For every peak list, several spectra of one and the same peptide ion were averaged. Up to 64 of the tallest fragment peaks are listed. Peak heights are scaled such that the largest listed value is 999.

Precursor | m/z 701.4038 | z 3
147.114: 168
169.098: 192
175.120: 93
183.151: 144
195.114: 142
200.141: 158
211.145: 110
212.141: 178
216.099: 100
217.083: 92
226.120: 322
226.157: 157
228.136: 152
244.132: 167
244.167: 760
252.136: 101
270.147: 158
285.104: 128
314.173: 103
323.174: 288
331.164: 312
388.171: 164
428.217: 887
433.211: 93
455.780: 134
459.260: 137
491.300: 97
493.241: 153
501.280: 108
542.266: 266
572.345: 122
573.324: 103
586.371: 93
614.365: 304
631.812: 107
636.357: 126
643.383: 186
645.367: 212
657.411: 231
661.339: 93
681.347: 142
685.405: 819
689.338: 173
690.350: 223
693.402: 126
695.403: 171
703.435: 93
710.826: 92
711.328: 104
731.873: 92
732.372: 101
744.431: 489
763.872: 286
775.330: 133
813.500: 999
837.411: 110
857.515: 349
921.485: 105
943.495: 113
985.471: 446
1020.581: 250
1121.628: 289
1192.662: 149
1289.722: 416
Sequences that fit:
* RSIGSLAKPATYLTALSQPK: very strong
Formula: C94H160N26O28; Share of listed intensity explained: 57%; Bonds covered: 14 of 19; From protein: Penicillin-binding protein 1B (mrcB, P02919)
Assignments: y1+ at 147.114 | int. PA at 169.098 | int. AK at 200.141 | int. SQ at 216.099 | int. QP at 226.120 | y2-H2O+ at 226.157 | y2+ at 244.167 | int. PAT-H2O at 252.136 | int. PAT at 270.147 | int. PATY at 433.211 | b9++ at 455.780 | y4+ at 459.260 | b10++ at 491.300 | b5+ at 501.280 | y5+ at 572.345 | a6+ at 586.371 | b6+ at 614.365 | y12-H2O++ at 636.357 | y6+ at 643.383 | y12++ at 645.367 | a7+ at 657.411 | b7+ at 685.405 | precursor-H2O+++ at 695.403 | y7+ at 744.431 | b8+ at 813.500 | y8+ at 857.515 | y9+ at 1020.581 | y10+ at 1121.628 | y11+ at 1192.662 | y12+ at 1289.722

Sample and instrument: Origin (species): Escherichia coli. Note that fragmentation was by HCD.